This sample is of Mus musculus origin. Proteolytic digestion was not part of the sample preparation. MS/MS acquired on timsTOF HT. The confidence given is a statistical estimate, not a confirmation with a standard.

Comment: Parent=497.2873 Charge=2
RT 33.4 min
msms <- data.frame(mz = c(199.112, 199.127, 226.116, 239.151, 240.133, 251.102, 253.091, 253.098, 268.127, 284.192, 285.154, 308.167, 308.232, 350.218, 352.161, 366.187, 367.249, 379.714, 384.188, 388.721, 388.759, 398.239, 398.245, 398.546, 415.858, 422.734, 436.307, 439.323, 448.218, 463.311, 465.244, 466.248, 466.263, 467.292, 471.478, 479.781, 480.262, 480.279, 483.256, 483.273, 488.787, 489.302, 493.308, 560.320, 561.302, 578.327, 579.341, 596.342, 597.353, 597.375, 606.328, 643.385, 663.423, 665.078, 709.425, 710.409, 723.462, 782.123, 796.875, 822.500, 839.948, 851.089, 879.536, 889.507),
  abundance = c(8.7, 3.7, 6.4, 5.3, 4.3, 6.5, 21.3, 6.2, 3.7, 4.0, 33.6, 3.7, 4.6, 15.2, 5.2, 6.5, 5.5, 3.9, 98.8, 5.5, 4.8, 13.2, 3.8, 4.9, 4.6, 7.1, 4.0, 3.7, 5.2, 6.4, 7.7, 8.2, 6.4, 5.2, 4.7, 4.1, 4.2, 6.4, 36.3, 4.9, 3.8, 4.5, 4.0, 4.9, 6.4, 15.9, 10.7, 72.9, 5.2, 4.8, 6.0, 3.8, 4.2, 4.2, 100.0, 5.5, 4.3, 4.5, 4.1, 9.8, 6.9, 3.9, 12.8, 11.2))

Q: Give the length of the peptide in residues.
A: The peptide is 9 residues long.

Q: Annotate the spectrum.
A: 384.188 y3 +HDL, 483.256 y4 +V, 596.342 y5 +L, 709.425 y6 +I, 822.500 y7 +I, 879.536 y8 +G, 285.154 b3 +NGI, 398.239 b4 +I, 465.244 y4-H2O, 578.327 y5-H2O, 268.127 b3-NH3, 493.308 b5-H2O, 422.734 b8-H2O++, 350.218 internal LVH, 352.161 internal VHD

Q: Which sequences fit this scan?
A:
1. NGIILVHDL: 99%

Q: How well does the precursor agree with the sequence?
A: The error is -5.5 ppm, given a calculated m/z of 497.2900.

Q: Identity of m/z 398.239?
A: Ion b4 is the peak at m/z 398.239: the first 4 residues (NGII), charge 1+.

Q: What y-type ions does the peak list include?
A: y3, y4, y5, y6, y7 and y8.

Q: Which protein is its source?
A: Rab-like protein 3 (Rabl3, Q9D4V7), residues 89 to 97.